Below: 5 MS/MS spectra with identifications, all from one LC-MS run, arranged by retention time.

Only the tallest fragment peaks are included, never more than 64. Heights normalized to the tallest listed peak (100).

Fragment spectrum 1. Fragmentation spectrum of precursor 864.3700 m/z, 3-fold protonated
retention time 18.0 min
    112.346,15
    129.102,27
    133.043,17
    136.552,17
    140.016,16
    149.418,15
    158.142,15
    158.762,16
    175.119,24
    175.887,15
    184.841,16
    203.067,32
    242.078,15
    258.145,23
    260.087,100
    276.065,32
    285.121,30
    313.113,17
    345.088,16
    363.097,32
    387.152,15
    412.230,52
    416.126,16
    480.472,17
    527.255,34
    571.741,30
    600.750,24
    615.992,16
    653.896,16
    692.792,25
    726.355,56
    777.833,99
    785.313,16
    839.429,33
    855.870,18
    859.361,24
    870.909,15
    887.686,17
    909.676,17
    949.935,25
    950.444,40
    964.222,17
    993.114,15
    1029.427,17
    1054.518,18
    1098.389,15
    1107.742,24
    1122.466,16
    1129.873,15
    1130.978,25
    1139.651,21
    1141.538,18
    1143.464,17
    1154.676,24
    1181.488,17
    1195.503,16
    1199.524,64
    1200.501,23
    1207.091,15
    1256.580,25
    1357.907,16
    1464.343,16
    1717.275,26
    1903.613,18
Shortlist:
1) SDGAC(cam)DSPSSDKENSSQIAQDHQK - 90%
Elemental formula: C100H159N33O46S
Matched intensity: 37%
Bonds covered: 10 of 23
Protein's organism: Homo sapiens
Observed mass: 2590.088 Da
Interpreted peaks:
mz,ion
129.102,y_1-H2O
133.043,imm(C(cam))
203.067,b_2
242.078,b_3-H2O
258.145,y_2-NH3
260.087,b_3
313.113,b_4-H2O
363.097,internal-C(cam)DS
412.230,y_3
527.255,y_4
726.355,y_6
839.429,y_7
949.935,y_17++
950.444,y_17++ iso1
1054.518,y_9
1122.466,y_20-NH3++
1130.978,y_20++
1141.538,y_10

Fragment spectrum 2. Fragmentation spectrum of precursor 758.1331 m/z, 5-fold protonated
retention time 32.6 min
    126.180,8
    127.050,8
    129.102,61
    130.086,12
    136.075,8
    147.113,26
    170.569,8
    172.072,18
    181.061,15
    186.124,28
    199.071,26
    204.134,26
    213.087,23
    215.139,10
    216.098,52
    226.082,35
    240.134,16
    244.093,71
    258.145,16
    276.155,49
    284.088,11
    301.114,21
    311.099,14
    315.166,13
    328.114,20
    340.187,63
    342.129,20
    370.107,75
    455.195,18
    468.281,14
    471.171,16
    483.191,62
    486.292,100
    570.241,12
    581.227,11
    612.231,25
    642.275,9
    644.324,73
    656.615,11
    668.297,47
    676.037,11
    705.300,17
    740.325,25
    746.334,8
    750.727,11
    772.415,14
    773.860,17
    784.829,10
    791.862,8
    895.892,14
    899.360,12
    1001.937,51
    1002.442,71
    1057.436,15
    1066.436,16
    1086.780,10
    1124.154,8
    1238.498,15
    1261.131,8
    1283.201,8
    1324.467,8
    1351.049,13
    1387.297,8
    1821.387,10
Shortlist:
1) NEGNLENEGKPEDEVEPDDEGKSDEEEKPDVEGK as its M+1 isotope - 90%
Elemental formula: C153H237N41O71
Matched intensity: 49%
Bonds covered: 9 of 33
Protein's organism: Homo sapiens
Observed mass: 3785.629 Da (M+1 peak)
Interpreted peaks:
mz,ion
129.102,y_1-H2O
130.086,y_1-NH3
147.113,y_1
186.124,y_2-H2O
204.134,y_2
216.098,a_2
226.082,b_2-H2O
244.093,b_2
258.145,y_7+++
284.088,b_3-NH3
301.114,b_3
315.166,y_3-H2O
328.114,internal-PDD
342.129,internal-PED
471.171,internal-PEDE
570.241,internal-PEDEV
642.275,internal-PDDEGK
644.324,y_6
668.297,y_18+++
705.300,b_13-NH3++
772.415,y_7
773.860,y_14++
895.892,y_16++
1001.937,y_18++
1002.442,y_18++ iso1

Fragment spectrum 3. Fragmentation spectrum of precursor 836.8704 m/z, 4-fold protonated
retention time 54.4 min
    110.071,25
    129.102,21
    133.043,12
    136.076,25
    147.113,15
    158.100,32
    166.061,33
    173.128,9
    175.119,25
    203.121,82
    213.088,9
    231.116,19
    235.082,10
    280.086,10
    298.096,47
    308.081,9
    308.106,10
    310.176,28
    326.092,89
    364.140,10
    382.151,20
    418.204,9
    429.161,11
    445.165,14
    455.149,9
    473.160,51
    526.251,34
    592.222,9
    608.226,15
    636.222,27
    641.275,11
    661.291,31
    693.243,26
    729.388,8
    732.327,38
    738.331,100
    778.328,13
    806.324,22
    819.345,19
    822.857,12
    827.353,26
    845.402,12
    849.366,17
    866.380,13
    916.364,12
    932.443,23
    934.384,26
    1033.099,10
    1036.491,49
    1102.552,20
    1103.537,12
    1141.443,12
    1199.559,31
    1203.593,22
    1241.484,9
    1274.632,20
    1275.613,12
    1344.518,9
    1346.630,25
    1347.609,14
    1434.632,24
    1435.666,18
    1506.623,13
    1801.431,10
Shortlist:
1) MVQEQC(cam)C(cam)HSQLEELHC(cam)ATGISLANEQDR as its M+1 isotope - 90%
Elemental formula: C133H215N43O50S4
Matched intensity: 23%
Bonds covered: 9 of 27
Protein's organism: Homo sapiens
Observed mass: 3343.452 Da (M+1 peak)
Interpreted peaks:
mz,ion
110.071,imm(H)
133.043,imm(C(cam))
175.119,y_1
203.121,a_2
231.116,b_2
418.204,y_3
661.291,y_5
732.327,y_6
932.443,y_8
1102.552,y_10
1203.593,y_11
1274.632,y_12

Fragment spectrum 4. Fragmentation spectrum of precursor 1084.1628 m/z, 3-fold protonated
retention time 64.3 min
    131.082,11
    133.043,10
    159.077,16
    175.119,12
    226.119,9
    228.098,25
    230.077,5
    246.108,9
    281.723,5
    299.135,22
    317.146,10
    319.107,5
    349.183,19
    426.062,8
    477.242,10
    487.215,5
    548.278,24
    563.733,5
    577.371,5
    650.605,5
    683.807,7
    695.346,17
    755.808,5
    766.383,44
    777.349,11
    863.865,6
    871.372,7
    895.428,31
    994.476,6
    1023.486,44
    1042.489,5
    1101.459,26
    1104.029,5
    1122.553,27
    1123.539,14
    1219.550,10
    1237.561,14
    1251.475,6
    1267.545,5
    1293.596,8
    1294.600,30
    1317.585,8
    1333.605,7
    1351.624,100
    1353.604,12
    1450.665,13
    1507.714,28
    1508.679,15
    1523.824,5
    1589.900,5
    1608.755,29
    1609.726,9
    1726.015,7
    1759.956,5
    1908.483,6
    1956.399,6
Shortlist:
1) SASAC(cam)STPTHTPQDSLTGVGGDVQEAFAQSSR as its M+1 isotope - 90%
Elemental formula: C132H209N41O53S
Matched intensity: 72%
Bonds covered: 17 of 31
Protein's organism: Homo sapiens
Observed mass: 3249.467 Da (M+1 peak)
Interpreted peaks:
mz,ion
131.082,a_2
133.043,imm(C(cam))
159.077,b_2
175.119,y_1
226.119,internal-PQ
228.098,b_3-H2O
230.077,internal-GGD
246.108,b_3
299.135,b_4-H2O
317.146,b_4
319.107,internal-SAC(cam)
349.183,y_3
477.242,y_4
548.278,y_5
695.346,y_6
755.808,b_15-H2O++
766.383,y_7
895.428,y_8
1023.486,y_9
1101.459,b_11
1122.553,y_10
1294.600,y_12
1333.605,y_13-H2O
1351.624,y_13
1507.714,y_15
1608.755,y_16

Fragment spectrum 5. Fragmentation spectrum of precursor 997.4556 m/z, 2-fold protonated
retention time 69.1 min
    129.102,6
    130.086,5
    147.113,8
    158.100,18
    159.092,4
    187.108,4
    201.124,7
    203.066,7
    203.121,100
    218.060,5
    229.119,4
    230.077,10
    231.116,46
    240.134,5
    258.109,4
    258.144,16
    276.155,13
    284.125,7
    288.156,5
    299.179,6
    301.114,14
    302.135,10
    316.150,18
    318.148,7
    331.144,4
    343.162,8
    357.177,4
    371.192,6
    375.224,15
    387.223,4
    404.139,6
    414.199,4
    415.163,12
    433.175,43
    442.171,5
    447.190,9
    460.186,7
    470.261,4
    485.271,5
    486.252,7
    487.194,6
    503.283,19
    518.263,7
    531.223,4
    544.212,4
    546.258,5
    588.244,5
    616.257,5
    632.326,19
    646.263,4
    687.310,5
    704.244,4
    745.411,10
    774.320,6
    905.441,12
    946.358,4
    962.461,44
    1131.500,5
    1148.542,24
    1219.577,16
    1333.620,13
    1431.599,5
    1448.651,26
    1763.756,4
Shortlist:
1) MVSDIN(deam)NAWGC(cam)LEQVEK - 98%
Elemental formula: C84H132N22O30S2
Matched intensity: 86%
Bonds covered: 15 of 16
Protein's organism: Homo sapiens
Observed mass: 1992.897 Da
Interpreted peaks:
mz,ion
129.102,y_1-H2O
130.086,y_1-NH3
147.113,y_1
159.092,imm(W)
187.108,internal-VS
201.124,internal-DI-CO
203.066,internal-SD
203.121,a_2
218.060,internal-GC(cam)
229.119,internal-DI
230.077,internal-N(deam)N
231.116,b_2
258.109,internal-EQ
258.144,y_2-H2O
276.155,y_2
284.125,internal-VSD-H2O
301.114,internal-N(deam)NA
302.135,internal-VSD
316.150,internal-SDI
318.148,b_3
331.144,internal-GC(cam)L
343.162,internal-IN(deam)N
357.177,internal-EQV
371.192,internal-LEQ
375.224,y_3
404.139,internal-WGC(cam)
414.199,internal-IN(deam)NA
415.163,b_4-H2O
433.175,b_4
460.186,internal-GC(cam)LE
470.261,internal-LEQV
485.271,y_4-H2O
486.252,y_4-NH3
487.194,internal-N(deam)NAW
503.283,y_4
518.263,a_5
531.223,internal-C(cam)LEQ
546.258,b_5
632.326,y_5
745.411,y_6
905.441,y_7
962.461,y_8
1148.542,y_9
1219.577,y_10
1333.620,y_11
1448.651,y_12

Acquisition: The sample was sourced from Homo sapiens. Experimental condition: clinical group: histologically normal; time: adult; material: prostate; extract: basic reversed-phase peptide fractionation; method: basic reversed-phase fractionation, LTQ Orbitrap Elite; fraction: 08. Digestion enzyme: trypsin. The peptide ions were fragmented by HCD.